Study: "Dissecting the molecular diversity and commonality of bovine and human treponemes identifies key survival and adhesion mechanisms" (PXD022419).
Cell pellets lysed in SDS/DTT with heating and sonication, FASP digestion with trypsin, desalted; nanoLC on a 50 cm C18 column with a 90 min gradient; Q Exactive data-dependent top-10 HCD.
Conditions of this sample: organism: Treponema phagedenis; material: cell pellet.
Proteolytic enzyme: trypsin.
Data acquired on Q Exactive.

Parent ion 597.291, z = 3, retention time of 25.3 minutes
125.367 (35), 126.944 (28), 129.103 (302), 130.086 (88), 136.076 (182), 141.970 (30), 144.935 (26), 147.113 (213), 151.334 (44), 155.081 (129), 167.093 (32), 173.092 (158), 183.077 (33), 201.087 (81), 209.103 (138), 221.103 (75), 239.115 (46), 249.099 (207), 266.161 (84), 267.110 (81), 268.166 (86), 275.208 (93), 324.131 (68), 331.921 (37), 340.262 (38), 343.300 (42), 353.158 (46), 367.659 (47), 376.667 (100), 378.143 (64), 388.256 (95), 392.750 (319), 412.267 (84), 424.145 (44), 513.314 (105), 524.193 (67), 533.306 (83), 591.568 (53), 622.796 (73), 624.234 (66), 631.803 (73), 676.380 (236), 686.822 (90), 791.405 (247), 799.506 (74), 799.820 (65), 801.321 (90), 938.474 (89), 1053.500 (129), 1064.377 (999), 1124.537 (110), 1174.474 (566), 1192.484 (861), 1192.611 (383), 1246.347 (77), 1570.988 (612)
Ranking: {"EAISQHADFN(deam)YTHKK": "99%"}
Modified residues: deamidation on N10
Theoretical neutral mass: 1788.8431 Da
Intensity explained: 28%
Stretches of unproven order: E1-A2, I3-H6
Identified fragments: 129.103: y(1)-H2O | 130.086: y(1)-NH3 | 136.076: imm. Y | 147.113: y(1) | 173.092: a(2) | 183.077: b(2)-H2O | 201.087: b(2) | 275.208: y(2) | 324.131: internal HAD | 353.158: internal SQH | 412.267: y(3) | 513.314: y(4) | 676.380: y(5) | 686.822: y(11)-NH3++ | 791.405: y(6) | 938.474: y(7) | 1053.500: y(8) | 1124.537: y(9)